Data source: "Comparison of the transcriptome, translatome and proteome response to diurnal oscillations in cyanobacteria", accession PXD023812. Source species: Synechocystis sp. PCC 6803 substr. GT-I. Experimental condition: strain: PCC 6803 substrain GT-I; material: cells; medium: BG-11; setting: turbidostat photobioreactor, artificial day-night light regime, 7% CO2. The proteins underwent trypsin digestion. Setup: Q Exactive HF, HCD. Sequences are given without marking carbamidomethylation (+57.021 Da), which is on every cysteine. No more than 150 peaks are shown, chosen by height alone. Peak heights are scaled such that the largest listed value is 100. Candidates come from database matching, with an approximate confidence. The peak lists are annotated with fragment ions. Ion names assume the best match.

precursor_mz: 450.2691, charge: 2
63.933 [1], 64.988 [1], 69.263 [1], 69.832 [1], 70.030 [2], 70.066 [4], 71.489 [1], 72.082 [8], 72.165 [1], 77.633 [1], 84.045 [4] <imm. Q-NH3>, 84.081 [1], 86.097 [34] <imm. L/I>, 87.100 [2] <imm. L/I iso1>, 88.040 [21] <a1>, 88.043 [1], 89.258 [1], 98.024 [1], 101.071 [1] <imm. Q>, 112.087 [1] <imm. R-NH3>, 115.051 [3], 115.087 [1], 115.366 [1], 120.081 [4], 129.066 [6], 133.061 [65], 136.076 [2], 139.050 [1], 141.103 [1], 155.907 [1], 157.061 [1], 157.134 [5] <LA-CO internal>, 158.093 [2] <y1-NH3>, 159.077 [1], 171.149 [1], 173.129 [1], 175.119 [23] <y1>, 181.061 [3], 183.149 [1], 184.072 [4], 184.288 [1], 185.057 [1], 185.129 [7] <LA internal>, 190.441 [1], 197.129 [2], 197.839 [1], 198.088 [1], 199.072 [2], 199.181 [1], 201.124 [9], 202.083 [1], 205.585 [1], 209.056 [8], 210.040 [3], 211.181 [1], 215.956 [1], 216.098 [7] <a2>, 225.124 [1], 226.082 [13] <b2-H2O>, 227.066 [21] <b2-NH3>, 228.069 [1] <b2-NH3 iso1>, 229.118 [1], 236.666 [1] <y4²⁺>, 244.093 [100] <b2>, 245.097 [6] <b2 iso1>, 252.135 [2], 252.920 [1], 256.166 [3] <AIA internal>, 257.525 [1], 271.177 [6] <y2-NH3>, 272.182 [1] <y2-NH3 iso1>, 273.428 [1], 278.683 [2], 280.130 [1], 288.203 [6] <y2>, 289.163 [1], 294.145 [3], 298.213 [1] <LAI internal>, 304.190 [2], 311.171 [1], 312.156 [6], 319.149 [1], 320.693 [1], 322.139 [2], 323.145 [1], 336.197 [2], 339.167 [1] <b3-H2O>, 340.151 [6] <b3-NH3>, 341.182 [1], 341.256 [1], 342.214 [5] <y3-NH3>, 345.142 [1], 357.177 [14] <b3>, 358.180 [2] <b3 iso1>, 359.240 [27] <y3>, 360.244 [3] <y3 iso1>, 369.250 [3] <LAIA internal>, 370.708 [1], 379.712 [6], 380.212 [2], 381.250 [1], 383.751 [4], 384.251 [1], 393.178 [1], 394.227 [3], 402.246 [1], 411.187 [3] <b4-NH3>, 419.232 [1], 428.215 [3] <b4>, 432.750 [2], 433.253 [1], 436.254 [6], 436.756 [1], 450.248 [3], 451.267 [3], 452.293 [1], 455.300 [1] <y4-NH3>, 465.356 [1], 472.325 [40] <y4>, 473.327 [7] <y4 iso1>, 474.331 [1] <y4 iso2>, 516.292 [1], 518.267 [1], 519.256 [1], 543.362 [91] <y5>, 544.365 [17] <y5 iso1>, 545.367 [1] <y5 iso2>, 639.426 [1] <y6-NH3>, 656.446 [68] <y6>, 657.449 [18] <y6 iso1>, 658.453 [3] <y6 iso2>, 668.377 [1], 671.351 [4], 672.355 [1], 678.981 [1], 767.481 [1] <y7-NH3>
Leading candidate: DQLAIALR 99%
PTMs: none | Monoisotopic mass: 898.5236 Da | Intensity explained: 72% | Backbone bonds with an ion: 6 of 7 | Protein: Chaperone protein dnaK1 (dnaK1, Q55154) | Residues: 565-572 | Protein's organism: Synechocystis sp. | Measured neutral mass: 898.524 Da | Stretches of unproven order: D1-Q2